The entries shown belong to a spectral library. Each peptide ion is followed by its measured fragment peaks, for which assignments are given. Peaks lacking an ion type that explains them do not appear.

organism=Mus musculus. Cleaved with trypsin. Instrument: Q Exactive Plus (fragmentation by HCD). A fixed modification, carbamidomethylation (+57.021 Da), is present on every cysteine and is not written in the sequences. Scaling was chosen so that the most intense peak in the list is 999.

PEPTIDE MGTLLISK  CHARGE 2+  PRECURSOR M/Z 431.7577
{60.05, 56} "imm. S"
{74.06, 83} "imm. T"
{84.08, 247} "imm. K-NH3"
{86.10, 999} "imm. L/I"
{104.05, 714} "imm. M"
{129.10, 361} "y1-H2O+"
{130.09, 175} "y1-NH3+"
{147.11, 297} "y1+"
{161.07, 27} "a2+"
{189.07, 85} "b2+"
{216.13, 26} "y2-H2O+"
{234.15, 157} "y2+"
{254.15, 57} "GTL-H2O internal"
{272.16, 75} "GTL internal"
{347.23, 88} "y3+"
{385.24, 99} "GTLL internal"
{460.31, 82} "y4+"
{573.40, 26} "y5+"
{713.45, 61} "y7-H2O+"
{731.47, 154} "y7+"
Probability correct: 0.99